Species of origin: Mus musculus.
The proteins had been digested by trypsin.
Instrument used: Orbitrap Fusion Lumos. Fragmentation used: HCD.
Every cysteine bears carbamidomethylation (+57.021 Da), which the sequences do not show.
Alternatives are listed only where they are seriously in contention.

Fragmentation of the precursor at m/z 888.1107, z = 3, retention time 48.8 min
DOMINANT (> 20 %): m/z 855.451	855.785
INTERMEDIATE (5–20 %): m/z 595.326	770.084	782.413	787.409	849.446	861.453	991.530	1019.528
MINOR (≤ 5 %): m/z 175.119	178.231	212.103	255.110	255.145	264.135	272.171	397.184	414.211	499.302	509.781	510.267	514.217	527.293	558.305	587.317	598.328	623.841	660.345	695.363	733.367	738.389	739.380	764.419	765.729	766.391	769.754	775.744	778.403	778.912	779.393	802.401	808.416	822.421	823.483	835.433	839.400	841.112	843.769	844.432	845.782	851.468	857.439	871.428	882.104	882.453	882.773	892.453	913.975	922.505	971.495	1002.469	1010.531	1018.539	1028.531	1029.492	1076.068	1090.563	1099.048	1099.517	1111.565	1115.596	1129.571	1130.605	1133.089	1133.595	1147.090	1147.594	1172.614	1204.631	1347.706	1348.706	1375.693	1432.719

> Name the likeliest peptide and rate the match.
- AADRLPNLAS(+79.97)PSAEGPPRPSPGTAPR	98%

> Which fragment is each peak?
175.119: y1
212.103: int. PN
255.145: y2-NH3
272.171: y2
397.184: b4-NH3
414.211: b4
509.781: y10-NH3²⁺
510.267: b5-NH3
527.293: b5
558.305: y11-NH3²⁺
595.326: y12²⁺
598.328: y6
695.363: y14²⁺
738.389: b7
778.403: y16-H2O²⁺
782.413: y8
787.409: y16²⁺
802.401: y23³⁺
823.483: a8
851.468: b8
855.451: precursor-H3PO4³⁺
855.785: precursor-H3PO4³⁺ iso1
857.439: y18-H3PO4²⁺
882.104: precursor-H2O³⁺
913.975: y19-H3PO4²⁺
922.505: b9
991.530: b10-H3PO4
1018.539: y10-NH3
1019.528: y21-H3PO4²⁺
1076.068: y22-H3PO4²⁺
1111.565: b23-H3PO4²⁺
1115.596: y11-NH3
1147.090: b24-H3PO4²⁺
1147.594: b24-H3PO4²⁺ iso1
1172.614: y12-NH3
1375.693: b14-H3PO4
1432.719: b15-H3PO4